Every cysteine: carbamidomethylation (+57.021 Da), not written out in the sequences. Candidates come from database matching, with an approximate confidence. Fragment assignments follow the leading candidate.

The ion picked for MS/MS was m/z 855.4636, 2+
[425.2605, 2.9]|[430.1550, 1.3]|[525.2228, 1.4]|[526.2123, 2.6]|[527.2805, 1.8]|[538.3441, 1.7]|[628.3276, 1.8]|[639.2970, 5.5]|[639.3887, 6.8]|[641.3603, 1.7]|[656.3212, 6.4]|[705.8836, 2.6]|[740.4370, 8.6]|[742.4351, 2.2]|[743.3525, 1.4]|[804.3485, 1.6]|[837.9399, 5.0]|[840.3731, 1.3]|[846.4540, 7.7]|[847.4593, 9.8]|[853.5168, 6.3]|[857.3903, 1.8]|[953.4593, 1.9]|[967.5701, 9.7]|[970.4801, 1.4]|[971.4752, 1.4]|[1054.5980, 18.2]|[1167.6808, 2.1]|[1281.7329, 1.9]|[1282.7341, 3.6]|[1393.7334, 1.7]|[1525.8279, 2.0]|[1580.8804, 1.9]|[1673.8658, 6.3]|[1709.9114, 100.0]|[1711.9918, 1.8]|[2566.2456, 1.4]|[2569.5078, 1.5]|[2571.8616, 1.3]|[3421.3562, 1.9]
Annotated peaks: y3 +HLR 425.2605 | y4 +L 538.3441 | y5 +T 639.3887 | y6 +T 740.4370 | y7 +L 853.5168 | y8 +N 967.5701 | y9 +S 1054.5980 | y10 +L 1167.6808 | y11 +N 1281.7329 | y11++ 641.3603 | y12++ +E 705.8836 | y14 +GL 1580.8804 | b6 656.3212 | b7 +S 743.3525 | b8 +N 857.3903 | b9 +L 970.4801 | y12-NH3 1393.7334 | b5-H2O 525.2228 | b5-NH3 526.2123 | b6-NH3 639.2970 | b8-NH3 840.3731 | b9-NH3 953.4593 | a6 628.3276 | prec-H2O++ 846.4540 | prec 1709.9114 | b9 isotope 971.4752
Best candidate: EGLENLSNLTTLHLR (confident)
Intensity explained: 83%
Bonds covered: 11 of 14
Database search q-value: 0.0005
Protein match: Leucine-rich repeat-containing protein 23 (Lrrc23, O35125)
Position in protein: 213-227
Protein's organism: Mus musculus
Precursor neutral mass: 1708.913 Da
Peptide ends: one end was not made by the enzyme
Order not fixed by the main ion series: G2-L3, H13-R15

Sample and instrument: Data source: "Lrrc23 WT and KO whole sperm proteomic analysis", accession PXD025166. The sample was taken from Mus musculus. Enzyme: trypsin. These spectra were measured on timsTOF Pro.